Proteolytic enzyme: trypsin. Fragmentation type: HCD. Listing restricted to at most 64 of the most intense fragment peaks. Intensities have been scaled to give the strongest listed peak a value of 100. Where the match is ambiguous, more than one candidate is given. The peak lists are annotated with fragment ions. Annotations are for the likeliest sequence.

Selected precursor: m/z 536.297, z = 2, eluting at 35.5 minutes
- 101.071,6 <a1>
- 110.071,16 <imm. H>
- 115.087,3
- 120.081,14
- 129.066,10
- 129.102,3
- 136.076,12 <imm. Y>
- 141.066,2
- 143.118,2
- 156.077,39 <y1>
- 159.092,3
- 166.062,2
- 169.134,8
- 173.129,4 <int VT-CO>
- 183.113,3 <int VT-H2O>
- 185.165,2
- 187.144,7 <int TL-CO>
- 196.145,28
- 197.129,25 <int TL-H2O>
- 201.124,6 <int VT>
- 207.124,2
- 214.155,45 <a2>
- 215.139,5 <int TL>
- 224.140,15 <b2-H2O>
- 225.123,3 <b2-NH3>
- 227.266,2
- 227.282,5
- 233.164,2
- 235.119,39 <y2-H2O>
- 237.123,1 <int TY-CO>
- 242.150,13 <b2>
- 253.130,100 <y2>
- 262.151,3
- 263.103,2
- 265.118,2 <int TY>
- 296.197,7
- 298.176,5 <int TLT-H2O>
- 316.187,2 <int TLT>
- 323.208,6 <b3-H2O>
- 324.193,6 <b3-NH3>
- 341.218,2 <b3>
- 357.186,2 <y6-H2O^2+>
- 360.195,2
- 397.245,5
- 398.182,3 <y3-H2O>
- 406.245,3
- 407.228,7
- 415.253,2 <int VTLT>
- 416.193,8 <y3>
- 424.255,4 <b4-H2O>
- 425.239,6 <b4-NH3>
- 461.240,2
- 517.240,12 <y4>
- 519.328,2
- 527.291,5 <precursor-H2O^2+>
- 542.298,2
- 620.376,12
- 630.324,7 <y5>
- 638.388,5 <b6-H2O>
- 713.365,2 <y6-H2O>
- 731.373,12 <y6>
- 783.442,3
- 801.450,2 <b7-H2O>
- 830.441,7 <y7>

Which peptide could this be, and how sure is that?
QIVTLTYPH (99%)

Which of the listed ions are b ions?
b2 and b3.

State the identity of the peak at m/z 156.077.
The signal at m/z 156.077 is annotated y1: the last residue (H), charge 1+.

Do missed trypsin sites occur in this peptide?
None present.

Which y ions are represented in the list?
y1, y2, y3, y4, y5, y6 and y7.